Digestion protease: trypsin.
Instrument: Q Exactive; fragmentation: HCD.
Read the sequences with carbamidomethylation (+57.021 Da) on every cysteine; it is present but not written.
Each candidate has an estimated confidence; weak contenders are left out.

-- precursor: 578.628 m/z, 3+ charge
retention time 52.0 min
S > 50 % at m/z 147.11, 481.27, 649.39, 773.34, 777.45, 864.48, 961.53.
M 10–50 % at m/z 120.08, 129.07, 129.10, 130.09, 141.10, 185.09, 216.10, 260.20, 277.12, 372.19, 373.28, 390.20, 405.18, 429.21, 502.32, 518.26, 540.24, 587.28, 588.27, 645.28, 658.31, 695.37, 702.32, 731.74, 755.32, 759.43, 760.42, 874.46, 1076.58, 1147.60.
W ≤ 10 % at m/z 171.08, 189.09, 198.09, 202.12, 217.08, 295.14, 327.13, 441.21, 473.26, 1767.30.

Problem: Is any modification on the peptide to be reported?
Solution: Yes. Modification list: a diglycine remnant of ubiquitin on K5.

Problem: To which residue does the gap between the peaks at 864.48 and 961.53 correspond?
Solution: The two peaks differ by 97.05; this matches proline (P), residue mass 97.05.

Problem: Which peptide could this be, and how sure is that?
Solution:
- AGSEK(gg)ADPSQFELLK (prob. 99%)

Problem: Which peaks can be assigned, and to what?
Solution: y8+ = 961.53, y8++ = 481.27, y5+ = 649.39, y7+ = 864.48, b7+ = 773.34, y6+ = 777.45, y1+ = 147.11, b2+ = 129.07, K(gg)AD internal = 429.21, y1-H2O+ = 129.10, y2+ = 260.20, y10+ = 1147.60, imm. F = 120.08, y3+ = 373.28, FE internal = 277.12, y4+ = 502.32, b3+ = 216.10, b5+ = 587.28, y1-NH3+ = 130.09, QFE internal = 405.18, y6-NH3+ = 760.42, y6-H2O+ = 759.43, y11++ = 695.37, b7-H2O+ = 755.32, y9+ = 1076.58, FEL internal = 390.20, PS internal = 185.09, b6+ = 658.31, EK(gg) internal = 372.19, QFEL internal = 518.26, b3-H2O+ = 198.09, b4-H2O+ = 327.13, SE internal = 217.08, SE-CO internal = 189.09

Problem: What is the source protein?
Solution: Ribosomal protein S6 kinase alpha-1 (Rps6ka1, P18653), residues 52 to 66.

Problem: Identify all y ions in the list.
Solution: y1, y2, y3, y4, y5, y6, y7, y8, y9, y10 and y11.

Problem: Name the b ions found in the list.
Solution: b2, b3, b5, b6 and b7.